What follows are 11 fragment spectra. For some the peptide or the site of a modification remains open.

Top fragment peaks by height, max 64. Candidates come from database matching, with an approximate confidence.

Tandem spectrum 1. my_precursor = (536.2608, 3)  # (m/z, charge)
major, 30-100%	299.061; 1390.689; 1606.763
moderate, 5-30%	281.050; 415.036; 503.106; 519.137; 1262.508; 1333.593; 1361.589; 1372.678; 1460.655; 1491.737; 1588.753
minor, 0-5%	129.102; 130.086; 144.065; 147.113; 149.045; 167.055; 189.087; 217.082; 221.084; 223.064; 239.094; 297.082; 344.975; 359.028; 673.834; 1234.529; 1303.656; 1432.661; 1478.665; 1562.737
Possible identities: {"DTSYLFITGPEVVK plus a calcium ion in place of two protons (+37.947 Da), site not determined": 0.40, "something unlisted": 0.60}
Peak assignments: p (1606.763), y12 (1390.689), y13 (1491.737), b12 (1361.589), y12-H2O (1372.678), a12 (1333.593), b13 (1460.655), a2 (189.087), y11 (1303.656), a13 (1432.661), y1 (147.113), y1-H2O (129.102), b2 (217.082), y1-NH3 (130.086)

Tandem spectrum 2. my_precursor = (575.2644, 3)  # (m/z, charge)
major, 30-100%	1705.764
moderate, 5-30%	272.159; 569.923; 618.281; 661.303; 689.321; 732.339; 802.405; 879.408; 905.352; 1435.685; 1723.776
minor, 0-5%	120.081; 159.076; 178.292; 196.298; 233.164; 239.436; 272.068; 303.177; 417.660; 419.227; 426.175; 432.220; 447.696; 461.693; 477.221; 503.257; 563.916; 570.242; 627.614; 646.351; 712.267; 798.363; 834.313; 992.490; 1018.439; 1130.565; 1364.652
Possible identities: no reliable match

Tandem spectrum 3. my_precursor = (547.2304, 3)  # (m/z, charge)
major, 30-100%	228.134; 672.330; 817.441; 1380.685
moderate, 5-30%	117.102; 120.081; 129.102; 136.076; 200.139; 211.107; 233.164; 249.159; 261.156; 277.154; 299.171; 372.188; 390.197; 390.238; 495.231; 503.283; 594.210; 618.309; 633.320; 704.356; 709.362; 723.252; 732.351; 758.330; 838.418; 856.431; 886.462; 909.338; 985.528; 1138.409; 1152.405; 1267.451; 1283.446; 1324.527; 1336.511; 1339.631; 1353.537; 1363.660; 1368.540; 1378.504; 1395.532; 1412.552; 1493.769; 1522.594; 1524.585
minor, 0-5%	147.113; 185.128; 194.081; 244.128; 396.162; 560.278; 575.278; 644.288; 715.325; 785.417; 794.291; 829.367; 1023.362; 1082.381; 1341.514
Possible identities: {"VQALEEANNDLENK and an iron(III) ion in place of three protons (+52.911 Da), position not fixed by the fragments": 0.90}
Peak assignments: b2 (228.134), y2 (261.156), y12 (1412.552), y13-H2O (1522.594), b2-NH3 (211.107), y4 (503.283), y3 (390.197), y12-NH3 (1395.532), b6 (723.252), y5 (618.309), y6 (732.351), b3 (299.171), y3-H2O (372.188), y1-H2O (129.102), a2 (200.139), y1 (147.113), y6-NH3 (715.325), y7-NH3 (829.367), y2-NH3 (244.128), y11 (1341.514), b7 (794.291)

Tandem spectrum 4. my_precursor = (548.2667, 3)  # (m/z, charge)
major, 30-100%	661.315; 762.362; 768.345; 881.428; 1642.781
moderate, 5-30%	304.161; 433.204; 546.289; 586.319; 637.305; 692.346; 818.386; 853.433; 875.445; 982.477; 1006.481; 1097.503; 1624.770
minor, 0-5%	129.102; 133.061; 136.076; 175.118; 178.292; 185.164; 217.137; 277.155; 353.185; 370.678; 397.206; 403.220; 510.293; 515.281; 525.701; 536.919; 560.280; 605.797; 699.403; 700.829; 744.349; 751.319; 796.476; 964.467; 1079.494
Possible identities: {"NKH[+57.0215]EAMITDLEER": 0.45, "[+57.0215]-NKHEAMITDLEER": 0.20, "NKHE[+57.0215]AMITDLEER": 0.10, "something unlisted": 0.25}
Peak assignments (top candidate): y6 (762.362), p (1642.781), b6 (768.345), b7 (881.428), y5 (661.315), b5 (637.305), y4 (546.289), y7 (875.445), a7 (853.433), b9 (1097.503), y3 (433.204), b8 (982.477), y2 (304.161), y8 (1006.481), b6-NH3 (751.319), b8-H2O (964.467), b10(2+) (605.797), b9-H2O (1079.494), y1 (175.118), y11(2+) (700.829), y6-H2O (744.349)

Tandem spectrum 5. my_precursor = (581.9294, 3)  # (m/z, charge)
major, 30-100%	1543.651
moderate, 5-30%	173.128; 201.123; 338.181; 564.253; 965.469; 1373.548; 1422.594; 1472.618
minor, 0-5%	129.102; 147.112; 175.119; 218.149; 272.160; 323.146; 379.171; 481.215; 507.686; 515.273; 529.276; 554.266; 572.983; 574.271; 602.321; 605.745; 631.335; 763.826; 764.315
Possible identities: {"TVAVYSEQDTGQMHR plus a sodium ion in place of a proton (+21.982 Da), site not determined": 0.40, "something unlisted": 0.60}
Peak assignments: y13 (1543.651), y11 (1373.548), a2 (173.128), y12 (1472.618), b2 (201.123), b3 (272.160), y1 (175.119), y10(2+) (605.745)

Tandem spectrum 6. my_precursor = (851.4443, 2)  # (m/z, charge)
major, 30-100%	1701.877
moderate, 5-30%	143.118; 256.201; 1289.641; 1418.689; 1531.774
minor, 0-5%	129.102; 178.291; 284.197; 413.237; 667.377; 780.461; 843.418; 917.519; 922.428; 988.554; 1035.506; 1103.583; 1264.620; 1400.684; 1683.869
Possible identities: {"[+57.0215]-LLEGEDAHLTQYKK": 0.75, "something unlisted": 0.25}
Peak assignments: p (1701.877), y12 (1418.689), a2 (256.201), y11 (1289.641), a1 (143.118), y13 (1531.774), b2 (284.197), y8 (988.554), y12-H2O (1400.684), y5 (667.377), y1-H2O (129.102), y9 (1103.583), b8 (922.428), b9 (1035.506), b11 (1264.620), b3 (413.237), y6 (780.461), y7 (917.519)

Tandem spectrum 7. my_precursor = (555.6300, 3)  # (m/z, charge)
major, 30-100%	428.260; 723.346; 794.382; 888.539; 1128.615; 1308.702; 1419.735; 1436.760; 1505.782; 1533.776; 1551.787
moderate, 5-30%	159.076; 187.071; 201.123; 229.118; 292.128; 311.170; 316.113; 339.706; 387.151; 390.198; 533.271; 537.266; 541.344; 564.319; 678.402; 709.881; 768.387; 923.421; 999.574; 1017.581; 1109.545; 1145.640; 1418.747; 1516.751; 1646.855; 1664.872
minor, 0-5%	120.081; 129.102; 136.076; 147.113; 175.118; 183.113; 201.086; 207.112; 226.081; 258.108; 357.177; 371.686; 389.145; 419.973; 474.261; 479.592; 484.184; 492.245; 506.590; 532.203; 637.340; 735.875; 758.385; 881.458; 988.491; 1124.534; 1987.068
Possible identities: {"LS[+27.9949]QYQEPIHLPGVR": 0.80, "something unlisted": 0.20}
Peak assignments: y11 (1308.702), y8 (888.539), y13 (1551.787), y13-H2O (1533.776), y4 (428.260), y12-NH3 (1419.735), y12 (1436.760), y10-NH3 (1128.615), y9-H2O (999.574), y12-H2O (1418.747), y10 (1145.640), y9 (1017.581), y6 (678.402), a2 (201.123), y10-H2O(2+) (564.319), y5 (541.344), b2 (229.118), p (1664.872), y6(2+) (339.706), y12-H2O(2+) (709.881), int. QY (292.128), b3 (357.177), Imm-Y (136.076), int. QE (258.108), y12(3+) (479.592), y1 (175.118), b9 (1124.534)

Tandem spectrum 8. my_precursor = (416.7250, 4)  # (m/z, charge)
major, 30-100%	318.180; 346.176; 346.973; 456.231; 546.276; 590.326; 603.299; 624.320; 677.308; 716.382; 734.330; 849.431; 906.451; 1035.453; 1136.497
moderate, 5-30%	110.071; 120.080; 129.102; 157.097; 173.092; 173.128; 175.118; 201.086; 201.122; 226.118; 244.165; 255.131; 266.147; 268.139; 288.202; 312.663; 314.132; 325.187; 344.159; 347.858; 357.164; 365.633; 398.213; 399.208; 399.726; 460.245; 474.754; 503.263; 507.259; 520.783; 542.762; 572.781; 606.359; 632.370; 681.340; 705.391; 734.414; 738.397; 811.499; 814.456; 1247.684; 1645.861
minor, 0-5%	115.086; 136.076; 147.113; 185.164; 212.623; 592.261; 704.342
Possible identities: {"RASHTAPQVLFSH[+57.0215]R": 0.70, "something unlisted": 0.30}
Peak assignments: b8 (849.431), y4 (603.299), b6 (624.320), y5 (716.382), y3 (456.231), Imm-F (120.080), b9(2+) (474.754), b6(2+) (312.663), b5-H2O(2+) (268.139), y8(2+) (520.783), y1 (175.118), y13(3+) (503.263), int. PQV (325.187), Imm-H (110.071), b7-NH3 (704.342)

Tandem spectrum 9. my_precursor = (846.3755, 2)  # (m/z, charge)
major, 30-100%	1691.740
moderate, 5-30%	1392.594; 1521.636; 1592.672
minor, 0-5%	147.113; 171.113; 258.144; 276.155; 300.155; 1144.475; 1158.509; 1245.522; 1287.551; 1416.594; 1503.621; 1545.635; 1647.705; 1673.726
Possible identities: no reliable match

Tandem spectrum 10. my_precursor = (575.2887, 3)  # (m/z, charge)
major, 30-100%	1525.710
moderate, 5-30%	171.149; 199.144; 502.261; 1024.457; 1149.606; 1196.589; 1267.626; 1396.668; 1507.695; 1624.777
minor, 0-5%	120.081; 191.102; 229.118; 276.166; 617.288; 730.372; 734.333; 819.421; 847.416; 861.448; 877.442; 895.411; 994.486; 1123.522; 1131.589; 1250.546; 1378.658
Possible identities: none found

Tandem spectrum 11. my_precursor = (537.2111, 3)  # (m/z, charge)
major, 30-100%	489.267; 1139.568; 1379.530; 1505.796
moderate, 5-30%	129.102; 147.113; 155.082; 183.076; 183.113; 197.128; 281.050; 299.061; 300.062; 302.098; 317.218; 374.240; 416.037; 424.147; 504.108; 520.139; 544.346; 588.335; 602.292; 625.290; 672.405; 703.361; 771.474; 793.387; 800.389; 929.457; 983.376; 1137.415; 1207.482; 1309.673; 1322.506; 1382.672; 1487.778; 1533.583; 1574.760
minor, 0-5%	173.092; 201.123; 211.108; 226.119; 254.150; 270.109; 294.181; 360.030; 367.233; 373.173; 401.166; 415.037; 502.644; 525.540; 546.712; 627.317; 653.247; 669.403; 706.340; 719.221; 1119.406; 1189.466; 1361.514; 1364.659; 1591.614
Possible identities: {"EASDPQPEDVDGGLK with an iron(III) ion in place of three protons (+52.911 Da); the site is not settled": 0.90}
Peak assignments: y5 (489.267), y4 (374.240), y9 (929.457), y12 (1322.506), y7 (703.361), b2-H2O (183.076), y1 (147.113), y3 (317.218), y1-H2O (129.102), y6 (588.335), a2 (173.092), b3-H2O (270.109), y12-NH3(2+) (653.247)

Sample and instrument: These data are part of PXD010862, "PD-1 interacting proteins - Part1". Material from Mus musculus was analysed. Short-term expanded CD4+ T cells were lysed in n-dodecyl-β-maltoside buffer. Affinity purification was on Strep-Tactin beads with D-biotin elution, then tryptic digestion. Analysis was on an Orbitrap Fusion Lumos using DDA HCD for the spectral library and SWATH-MS for quantification. Protease for the digest: trypsin. What were the spectra measured on? Orbitrap Fusion Lumos. Where isotope peaks gave a fragment's charge, it was converted to its singly charged m/z.